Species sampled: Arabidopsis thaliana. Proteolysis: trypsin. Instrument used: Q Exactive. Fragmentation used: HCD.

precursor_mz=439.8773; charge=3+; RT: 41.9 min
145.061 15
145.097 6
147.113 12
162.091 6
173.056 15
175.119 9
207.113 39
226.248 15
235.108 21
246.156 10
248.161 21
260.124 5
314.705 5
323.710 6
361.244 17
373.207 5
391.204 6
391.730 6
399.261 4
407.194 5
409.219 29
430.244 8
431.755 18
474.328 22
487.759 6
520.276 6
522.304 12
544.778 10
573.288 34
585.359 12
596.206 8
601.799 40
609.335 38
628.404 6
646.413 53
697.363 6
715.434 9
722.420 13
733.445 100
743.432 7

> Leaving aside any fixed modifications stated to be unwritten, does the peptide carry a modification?
Modifications to report: none.

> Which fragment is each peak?
a2 (145.061), b2 (173.056), y1 (175.119), y2 (246.156), y3 (409.219), y7(2+) (430.244), y8(2+) (487.759), y4 (522.304), y9(2+) (544.778), y10(2+) (573.288), b6 (596.206), y11(2+) (601.799), y5 (609.335), y6 (722.420)

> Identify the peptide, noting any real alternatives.
DGGNDHISLYAR
Certainty: 99%
Could also be: none in contention

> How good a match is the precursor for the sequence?
The theoretical value, m/z 439.8776, yields a relative error of -0.6 ppm.

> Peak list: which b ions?
b2 and b6.